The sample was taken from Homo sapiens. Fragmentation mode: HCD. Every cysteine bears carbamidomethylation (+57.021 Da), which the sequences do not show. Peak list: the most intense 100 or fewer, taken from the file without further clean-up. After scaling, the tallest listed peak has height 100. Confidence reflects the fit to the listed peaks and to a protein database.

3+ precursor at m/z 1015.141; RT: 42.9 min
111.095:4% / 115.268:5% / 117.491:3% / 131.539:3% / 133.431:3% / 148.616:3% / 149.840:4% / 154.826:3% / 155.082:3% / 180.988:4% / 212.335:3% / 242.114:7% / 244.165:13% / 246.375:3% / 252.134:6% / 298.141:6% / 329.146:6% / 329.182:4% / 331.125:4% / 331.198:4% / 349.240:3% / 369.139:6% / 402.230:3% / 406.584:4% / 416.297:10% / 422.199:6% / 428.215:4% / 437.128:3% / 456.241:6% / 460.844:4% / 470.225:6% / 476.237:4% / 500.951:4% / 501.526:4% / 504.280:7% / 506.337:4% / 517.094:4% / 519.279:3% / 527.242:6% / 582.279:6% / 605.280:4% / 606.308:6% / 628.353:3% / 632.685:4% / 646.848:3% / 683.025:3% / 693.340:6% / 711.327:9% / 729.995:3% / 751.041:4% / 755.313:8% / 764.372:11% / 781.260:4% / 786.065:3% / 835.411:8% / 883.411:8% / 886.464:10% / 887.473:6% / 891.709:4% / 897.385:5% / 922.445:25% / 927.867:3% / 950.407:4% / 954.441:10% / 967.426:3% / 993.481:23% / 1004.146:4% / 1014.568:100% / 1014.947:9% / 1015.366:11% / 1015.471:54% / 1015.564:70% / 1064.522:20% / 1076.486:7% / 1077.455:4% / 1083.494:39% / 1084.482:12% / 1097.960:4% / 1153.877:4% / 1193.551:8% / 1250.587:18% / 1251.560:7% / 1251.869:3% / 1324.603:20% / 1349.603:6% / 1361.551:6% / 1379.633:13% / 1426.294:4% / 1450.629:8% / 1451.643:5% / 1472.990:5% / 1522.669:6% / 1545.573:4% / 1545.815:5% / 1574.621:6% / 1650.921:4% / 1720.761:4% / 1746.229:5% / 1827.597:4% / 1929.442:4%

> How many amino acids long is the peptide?
33 amino acid residues.

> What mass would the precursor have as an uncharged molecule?
3042.401 Da, from (m/z − 1.00728) × 3.

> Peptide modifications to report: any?
None.

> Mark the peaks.
244.165 → y2
331.198 → y3
519.279 → y5
606.308 → y6
693.340 → y7
764.372 → y8
835.411 → y9
922.445 → y10
993.481 → y11
1064.522 → y12
1193.551 → y13
1250.587 → y14
1379.633 → y15
329.182 → b3
883.411 → b9
954.441 → b10
1083.494 → b11
1324.603 → b14
711.327 → b15++
1349.603 → y30-NH3++
155.082 → int. PG
242.114 → int. PGS
298.141 → int. EAP
329.146 → int. GEAA
470.225 → int. PTAAE
527.242 → int. PTAAEG

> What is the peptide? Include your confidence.
KEAPAEGEAAEPGSPTAAEGEAASAASSTSSPK
Confidence: 0.99

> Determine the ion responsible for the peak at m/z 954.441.
Assignment for m/z 954.441: b10, i.e. the first 10 residues (KEAPAEGEAA), charge 1+.